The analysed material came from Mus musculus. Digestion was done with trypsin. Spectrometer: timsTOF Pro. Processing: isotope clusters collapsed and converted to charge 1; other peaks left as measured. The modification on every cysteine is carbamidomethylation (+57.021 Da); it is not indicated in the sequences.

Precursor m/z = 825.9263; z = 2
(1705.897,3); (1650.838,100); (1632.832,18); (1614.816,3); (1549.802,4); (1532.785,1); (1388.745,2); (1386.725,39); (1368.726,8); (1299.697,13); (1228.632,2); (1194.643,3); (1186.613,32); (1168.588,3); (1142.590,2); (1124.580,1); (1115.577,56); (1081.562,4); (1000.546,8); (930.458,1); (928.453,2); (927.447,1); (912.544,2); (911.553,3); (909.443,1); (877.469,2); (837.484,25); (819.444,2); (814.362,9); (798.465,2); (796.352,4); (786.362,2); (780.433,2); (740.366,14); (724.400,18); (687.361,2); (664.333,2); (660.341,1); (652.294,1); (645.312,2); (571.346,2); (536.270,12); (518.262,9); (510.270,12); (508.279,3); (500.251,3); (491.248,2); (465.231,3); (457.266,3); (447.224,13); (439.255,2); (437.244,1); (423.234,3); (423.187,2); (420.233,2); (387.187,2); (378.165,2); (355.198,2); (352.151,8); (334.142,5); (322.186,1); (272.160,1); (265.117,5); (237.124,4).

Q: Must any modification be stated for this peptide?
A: Yes. Modification list: hydroxyisobutyrylation on K9.

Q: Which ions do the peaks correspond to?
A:
  322.186 y2 +FR
  423.234 y3 +T
  510.270 y4 +S
  724.400 y5 +K(hib)
  837.484 y6 +L
  1000.546 y7 +Y
  1115.577 y8 +D
  1186.613 y9 +A
  1299.697 y10 +L
  1386.725 y11 +S
  1549.802 y12 +Y
  265.117 b2 +TY
  352.151 b3 +S
  465.231 b4 +L
  536.270 b5 +A
  814.362 b7 +DY
  927.447 b8 +L
  1168.588 y9-H2O
  1368.726 y11-H2O
  334.142 b3-H2O
  447.224 b4-H2O
  518.262 b5-H2O
  796.352 b7-H2O
  909.443 b8-H2O
  237.124 a2
  508.279 a5
  786.362 a7
  1650.838 precursor
  272.160 internal SLA
  387.187 internal SLAD

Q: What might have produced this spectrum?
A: TYSLADYLK(hib)STFR
Chance of being right: 90%

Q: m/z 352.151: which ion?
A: That peak, m/z 352.151, is b3: the first 3 residues (TYS), charge 1+.